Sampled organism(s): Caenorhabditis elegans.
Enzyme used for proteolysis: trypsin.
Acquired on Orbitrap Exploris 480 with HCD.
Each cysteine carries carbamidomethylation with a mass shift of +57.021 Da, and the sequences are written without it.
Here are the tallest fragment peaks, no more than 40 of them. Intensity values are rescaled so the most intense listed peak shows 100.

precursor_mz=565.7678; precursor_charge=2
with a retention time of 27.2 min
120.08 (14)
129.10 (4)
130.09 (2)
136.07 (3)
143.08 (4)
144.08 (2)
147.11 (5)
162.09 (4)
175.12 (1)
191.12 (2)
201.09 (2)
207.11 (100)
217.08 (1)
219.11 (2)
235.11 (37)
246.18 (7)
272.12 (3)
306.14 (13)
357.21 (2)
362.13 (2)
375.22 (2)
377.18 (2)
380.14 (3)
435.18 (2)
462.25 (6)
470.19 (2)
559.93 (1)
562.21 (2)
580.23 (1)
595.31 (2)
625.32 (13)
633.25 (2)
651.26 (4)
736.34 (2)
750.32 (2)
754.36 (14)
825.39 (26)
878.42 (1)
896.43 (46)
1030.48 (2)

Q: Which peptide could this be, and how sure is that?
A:
- SFAAEYSEVK	90%

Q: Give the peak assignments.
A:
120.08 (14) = imm. F
129.10 (4) = y1-18
130.09 (2) = y1-17
136.07 (3) = imm. Y
143.08 (4) = int AA
144.08 (2) = ?
147.11 (5) = y1
162.09 (4) = ?
175.12 (1) = ?
191.12 (2) = int FA-28
201.09 (2) = int AE
207.11 (100) = a2
217.08 (1) = int SE
219.11 (2) = int FA
235.11 (37) = b2
246.18 (7) = y2
272.12 (3) = int AAE
306.14 (13) = b3
357.21 (2) = y3-18
362.13 (2) = int EYS-18
375.22 (2) = y3
377.18 (2) = b4
380.14 (3) = int EYS
435.18 (2) = int AAEY
462.25 (6) = y4
470.19 (2) = ?
559.93 (1) = ?
562.21 (2) = ?
580.23 (1) = ?
595.31 (2) = ?
625.32 (13) = y5
633.25 (2) = ?
651.26 (4) = ?
736.34 (2) = y6-18
750.32 (2) = ?
754.36 (14) = y6
825.39 (26) = y7
878.42 (1) = y8-18
896.43 (46) = y8
1030.48 (2) = ?

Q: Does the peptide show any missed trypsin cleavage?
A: No.

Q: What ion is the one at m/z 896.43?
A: m/z 896.43 is labelled y8, which refers to the last 8 residues (AAEYSEVK), charge 1+.

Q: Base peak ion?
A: m/z 207.11, ion a2, the first 2 residues (SF), charge 1+, minus CO.

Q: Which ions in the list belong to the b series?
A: b2, b3 and b4.